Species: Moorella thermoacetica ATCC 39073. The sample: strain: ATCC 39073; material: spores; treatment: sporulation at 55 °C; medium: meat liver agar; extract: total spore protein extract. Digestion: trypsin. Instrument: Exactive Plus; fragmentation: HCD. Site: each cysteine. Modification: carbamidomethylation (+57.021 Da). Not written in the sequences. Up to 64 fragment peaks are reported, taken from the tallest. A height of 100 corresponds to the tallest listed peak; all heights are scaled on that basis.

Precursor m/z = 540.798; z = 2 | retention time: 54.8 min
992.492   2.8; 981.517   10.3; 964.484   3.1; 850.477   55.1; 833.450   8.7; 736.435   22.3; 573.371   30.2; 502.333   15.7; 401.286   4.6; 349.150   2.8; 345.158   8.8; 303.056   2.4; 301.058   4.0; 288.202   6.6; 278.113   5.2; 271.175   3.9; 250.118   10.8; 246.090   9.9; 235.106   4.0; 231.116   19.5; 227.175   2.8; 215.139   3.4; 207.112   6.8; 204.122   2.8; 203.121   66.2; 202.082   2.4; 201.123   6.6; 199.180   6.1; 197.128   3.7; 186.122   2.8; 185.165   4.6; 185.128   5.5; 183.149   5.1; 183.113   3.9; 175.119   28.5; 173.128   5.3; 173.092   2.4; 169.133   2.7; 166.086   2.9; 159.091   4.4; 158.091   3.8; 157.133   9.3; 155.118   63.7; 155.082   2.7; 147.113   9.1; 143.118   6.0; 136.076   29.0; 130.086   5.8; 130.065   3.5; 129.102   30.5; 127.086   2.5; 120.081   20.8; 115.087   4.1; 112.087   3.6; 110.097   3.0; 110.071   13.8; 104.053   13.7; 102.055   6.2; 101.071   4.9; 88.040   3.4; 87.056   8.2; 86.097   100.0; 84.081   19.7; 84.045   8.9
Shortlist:
- VMNYATLLR | 0.99
Mods: none; Elemental formula: C48H81N13O13S; Calculated mass: 1079.5798 Da; Share of listed intensity explained: 65%; Measured neutral mass: 1079.581 Da; Residues the ladder does not order: none
Interpreted peaks:
86.10: imm. L/I
87.06: imm. N
104.05: imm. M
112.09: imm. R-17
136.08: imm. Y
155.08: internal AT-18
158.09: y1-17
173.09: internal AT
175.12: y1
197.13: internal TL-18
199.18: internal LL-28
203.12: a2
204.12: a2 isotope
207.11: internal YA-28
215.14: internal TL
227.18: internal LL
231.12: b2
235.11: internal YA
246.09: internal MN
250.12: internal NY-28
271.18: y2-17
278.11: internal NY
288.20: y2
345.16: b3
349.15: internal NYA
401.29: y3
502.33: y4
573.37: y5
736.44: y6
833.45: y7-17
850.48: y7
964.48: y8-17
981.52: y8